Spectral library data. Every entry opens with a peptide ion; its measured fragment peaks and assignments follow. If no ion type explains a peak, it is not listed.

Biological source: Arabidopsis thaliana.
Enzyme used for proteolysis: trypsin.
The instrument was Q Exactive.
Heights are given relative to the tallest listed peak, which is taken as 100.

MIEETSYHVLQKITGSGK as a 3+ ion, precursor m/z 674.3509
Mz 449.229, intensity 15, ion y5+
Mz 562.328, intensity 4, ion y6+
Mz 665.872, intensity 4, ion y12++
Mz 690.413, intensity 4, ion y7+
Mz 709.392, intensity 11, ion y13++
Mz 759.912, intensity 20, ion y14++
Mz 815.421, intensity 10, ion y15-H2O++
Mz 824.436, intensity 30, ion y15++
Mz 879.956, intensity 24, ion y16-H2O++
Mz 888.956, intensity 100, ion y16++
Mz 931.559, intensity 19, ion y9+
Mz 945.499, intensity 22, ion y17++
Mz 1030.616, intensity 8, ion y10+
Mz 1167.694, intensity 8, ion y11+
Estimated confidence: 0.99